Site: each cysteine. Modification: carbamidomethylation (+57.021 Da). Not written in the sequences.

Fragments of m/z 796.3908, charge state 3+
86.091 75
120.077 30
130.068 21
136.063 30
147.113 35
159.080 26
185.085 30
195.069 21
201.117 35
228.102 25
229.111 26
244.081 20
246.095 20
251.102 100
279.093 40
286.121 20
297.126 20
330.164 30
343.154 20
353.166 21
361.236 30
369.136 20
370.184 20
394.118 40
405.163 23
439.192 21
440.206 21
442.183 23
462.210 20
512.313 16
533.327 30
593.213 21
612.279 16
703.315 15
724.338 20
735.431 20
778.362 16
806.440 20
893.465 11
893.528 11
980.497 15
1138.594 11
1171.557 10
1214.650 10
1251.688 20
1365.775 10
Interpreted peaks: 147.113 y_1, 251.102 a_2, 279.093 b_2, 361.236 y_3, 394.118 b_3, 533.327 y_5, 806.440 y_8, 893.465 y_9, 980.497 y_10, 1138.594 y_12
Possible identities: {"DYDLNDWTLISASSAAMTATLK": "90%"}
Mods: none; Elemental formula: C104H163N25O37S; Precursor mass error: +6.0 ppm; Matched intensity: 29%; Bonds covered: 9 of 21; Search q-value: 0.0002; Precursor neutral mass: 2386.151 Da; Order taken from the database: D1-Y2, L4-I10, S11-A12, A15-M17, T18-A19, T20-L21

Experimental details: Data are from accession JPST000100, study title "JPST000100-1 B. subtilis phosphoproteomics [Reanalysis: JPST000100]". The specimen is from Bacillus subtilis. Digestion was done with trypsin. Spectra were acquired on TripleTOF 5600.